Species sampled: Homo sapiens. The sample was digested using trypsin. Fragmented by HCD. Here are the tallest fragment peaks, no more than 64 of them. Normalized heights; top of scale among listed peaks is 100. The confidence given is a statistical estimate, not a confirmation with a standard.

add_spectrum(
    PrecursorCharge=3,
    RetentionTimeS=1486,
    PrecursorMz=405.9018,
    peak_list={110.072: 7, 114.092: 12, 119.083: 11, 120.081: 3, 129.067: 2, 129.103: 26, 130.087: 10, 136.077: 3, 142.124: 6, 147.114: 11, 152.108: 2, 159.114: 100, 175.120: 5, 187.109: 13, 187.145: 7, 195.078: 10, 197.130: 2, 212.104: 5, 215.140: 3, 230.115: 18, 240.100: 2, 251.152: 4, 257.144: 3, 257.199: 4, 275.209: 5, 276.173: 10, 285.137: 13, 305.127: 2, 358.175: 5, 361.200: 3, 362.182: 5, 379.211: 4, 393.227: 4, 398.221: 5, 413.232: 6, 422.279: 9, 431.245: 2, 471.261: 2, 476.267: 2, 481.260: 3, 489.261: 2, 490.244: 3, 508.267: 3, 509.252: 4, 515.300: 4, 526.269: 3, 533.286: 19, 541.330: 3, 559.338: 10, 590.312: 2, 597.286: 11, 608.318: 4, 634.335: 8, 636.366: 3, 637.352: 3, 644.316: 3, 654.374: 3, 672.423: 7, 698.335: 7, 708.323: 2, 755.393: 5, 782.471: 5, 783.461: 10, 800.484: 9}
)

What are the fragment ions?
{"147.114": "y1 +K", "275.209": "y2 +K", "422.279": "y3 +F", "559.338": "y4 +H", "672.423": "y5 +I", "800.484": "y6 +Q", "515.300": "y8++ +TQ", "187.109": "b2 +SV", "129.103": "y1-H2O", "130.087": "y1-NH3", "257.199": "y2-H2O", "541.330": "y4-H2O", "783.461": "y6-NH3", "526.269": "b5-H2O", "159.114": "a2", "212.104": "int TQ-H2O", "230.115": "int TQ", "251.152": "int IH", "257.144": "int HF-CO", "276.173": "int FK", "285.137": "int HF", "358.175": "int TQQ", "379.211": "int QIH", "398.221": "int IHF", "413.232": "int HFK", "471.261": "int TQQI", "110.072": "immonium H", "120.081": "immonium F"}

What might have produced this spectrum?
  SVTQQIHFKK, 0.99

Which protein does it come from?
Zinc finger and SCAN domain-containing protein 22 (ZSCAN22, P10073), residues 197 to 206.

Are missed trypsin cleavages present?
Yes: after K9 (1 in all).

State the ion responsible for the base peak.
mz=159.114; ion=a2; description=the first 2 residues (SV), charge 1+, minus CO

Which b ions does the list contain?
b2.